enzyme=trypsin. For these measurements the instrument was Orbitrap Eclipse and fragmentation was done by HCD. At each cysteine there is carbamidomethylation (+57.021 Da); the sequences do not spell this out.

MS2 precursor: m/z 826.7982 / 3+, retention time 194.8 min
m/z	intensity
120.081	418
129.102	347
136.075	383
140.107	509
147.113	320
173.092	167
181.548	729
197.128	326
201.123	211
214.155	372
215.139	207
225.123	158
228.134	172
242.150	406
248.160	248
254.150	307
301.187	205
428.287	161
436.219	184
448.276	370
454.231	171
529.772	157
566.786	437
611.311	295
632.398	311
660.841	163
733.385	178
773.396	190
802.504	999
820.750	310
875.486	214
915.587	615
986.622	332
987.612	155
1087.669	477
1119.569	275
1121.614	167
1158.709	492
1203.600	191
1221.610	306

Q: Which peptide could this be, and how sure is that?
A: QLGTAYVSATTGAVATALGLK(+56.03)SLTK
Assignment confidence: fairly confident
Could also be: -

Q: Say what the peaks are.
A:
147.113  y1
248.160  y2
448.276  y4
632.398  y5
802.504  y7
915.587  y8
986.622  y9
1087.669  y10
1158.709  y11
242.150  b2
733.385  b7
1221.610  b13
129.102  y1-H2O
225.123  b2-NH3
454.231  b5-NH3
1203.600  b13-H2O
214.155  a2
173.092  internal-TA
197.128  internal-LT-H2O
201.123  internal-SL
215.139  internal-LT
228.134  internal-GAV
136.075  immonium Y

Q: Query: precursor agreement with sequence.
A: The calculated m/z equals 826.7986; accordingly, the error equals -0.5 ppm.